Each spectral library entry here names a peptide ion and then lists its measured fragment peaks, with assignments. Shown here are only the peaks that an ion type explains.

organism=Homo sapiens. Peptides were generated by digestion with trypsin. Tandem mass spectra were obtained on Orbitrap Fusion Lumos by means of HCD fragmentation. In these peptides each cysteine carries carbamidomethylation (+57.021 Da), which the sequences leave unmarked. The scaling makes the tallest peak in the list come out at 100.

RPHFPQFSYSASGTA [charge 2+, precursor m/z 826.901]
mz = 120.0809, I = 23.2, id = imm F
mz = 136.0755, I = 45.6, id = imm Y
mz = 159.0766, I = 29.1, id = internal SA
mz = 173.0923, I = 23.9, id = y2-H2O+
mz = 191.1027, I = 28.1, id = y2+
mz = 226.1183, I = 20.3, id = internal PQ
mz = 230.1127, I = 28.4, id = y3-H2O+
mz = 246.1100, I = 23.7, id = internal SAS
mz = 254.1615, I = 100.0, id = b2+
mz = 317.1475, I = 30.5, id = y4-H2O+
mz = 455.7391, I = 48.2, id = b7++
mz = 490.2509, I = 47.7, id = b8-H2O++
mz = 510.2974, I = 44.9, id = a4+
mz = 538.2897, I = 64.2, id = b4+
mz = 615.3021, I = 38.9, id = b10-H2O++
mz = 763.4076, I = 47.0, id = b6+
mz = 979.4932, I = 30.1, id = b8-H2O+
mz = 997.5046, I = 19.3, id = b8+
mz = 1132.5681, I = 32.2, id = a9+
mz = 1160.5543, I = 26.8, id = b9+
Estimated confidence: 99%

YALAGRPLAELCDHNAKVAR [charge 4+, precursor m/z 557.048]
mz = 110.0713, I = 19.1, id = imm H
mz = 136.0758, I = 100.0, id = imm Y
mz = 157.1337, I = 25.2, id = internal AL-CO
mz = 175.1192, I = 12.2, id = y1+
mz = 185.1287, I = 12.9, id = internal AL
mz = 207.1131, I = 64.3, id = a2+
mz = 235.1082, I = 34.9, id = b2+
mz = 398.2356, I = 27.8, id = y7++
mz = 473.3219, I = 8.4, id = y4+
mz = 544.3586, I = 21.5, id = y5+
mz = 592.3043, I = 9.3, id = y10++
mz = 602.9872, I = 9.8, id = y16+++
mz = 626.6659, I = 36.0, id = y17+++
mz = 658.3990, I = 28.9, id = y6+
mz = 664.3602, I = 50.5, id = y18+++
mz = 688.0392, I = 23.6, id = y19+++
mz = 795.4598, I = 11.3, id = y7+
mz = 797.4191, I = 10.7, id = y14++
Estimated confidence: 99%

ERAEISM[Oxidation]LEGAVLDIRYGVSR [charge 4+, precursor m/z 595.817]
mz = 175.1191, I = 7.8, id = y1+
mz = 228.1347, I = 4.4, id = internal GAV
mz = 235.0752, I = 4.1, id = internal SM[Oxidation]
mz = 334.6726, I = 5.1, id = b6-H2O++
mz = 408.1904, I = 6.2, id = b7-H2O++
mz = 417.1947, I = 3.3, id = b7++
mz = 425.7493, I = 87.5, id = y7++
mz = 483.2626, I = 7.6, id = y8++
mz = 486.2318, I = 21.2, id = b4+
mz = 539.8049, I = 13.2, id = y9++
mz = 571.3197, I = 4.7, id = a5+
mz = 581.3061, I = 11.0, id = y5+
mz = 589.3400, I = 13.2, id = y10++
mz = 599.3164, I = 19.5, id = b5+
mz = 624.8582, I = 9.5, id = y11++
mz = 653.3685, I = 100.0, id = y12++
mz = 658.3538, I = 3.5, id = a6+
mz = 668.3378, I = 29.2, id = b6-H2O+
mz = 686.3486, I = 15.3, id = b6+
mz = 708.8849, I = 16.9, id = y13-H2O++
mz = 717.8902, I = 50.7, id = y13++
mz = 720.3787, I = 3.8, id = y6-NH3+
mz = 769.3856, I = 8.1, id = b7-CH4SO+
mz = 774.4317, I = 27.5, id = y14++
mz = 815.3745, I = 3.7, id = b7-H2O+
mz = 833.3847, I = 37.2, id = b7+
mz = 918.4715, I = 5.4, id = a8+
mz = 946.4675, I = 6.8, id = b8+
mz = 948.4879, I = 9.5, id = y8-NH3+
mz = 1061.5741, I = 7.0, id = y9-NH3+
Estimated confidence: 99%

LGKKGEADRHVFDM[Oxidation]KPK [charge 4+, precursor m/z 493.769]
mz = 110.0713, I = 6.8, id = imm H
mz = 120.0808, I = 12.5, id = imm F
mz = 129.1021, I = 100.0, id = y1-H2O+
mz = 147.1129, I = 8.3, id = y1+
mz = 226.1552, I = 16.3, id = y2-H2O+
mz = 244.1658, I = 35.1, id = y2+
mz = 519.2979, I = 7.7, id = y4+
mz = 546.8033, I = 15.3, id = b10++
mz = 596.3318, I = 9.4, id = b11++
mz = 620.3230, I = 13.3, id = y16+++
mz = 634.3259, I = 10.6, id = y5+
mz = 671.3470, I = 7.9, id = y11-H2O++
mz = 717.3934, I = 6.6, id = y6-CH4SO+
mz = 741.3808, I = 17.5, id = y13-CH4SO++
mz = 773.3792, I = 9.2, id = y13++
mz = 781.3915, I = 7.1, id = y6+
mz = 837.4270, I = 9.0, id = y14++
Estimated confidence: 99%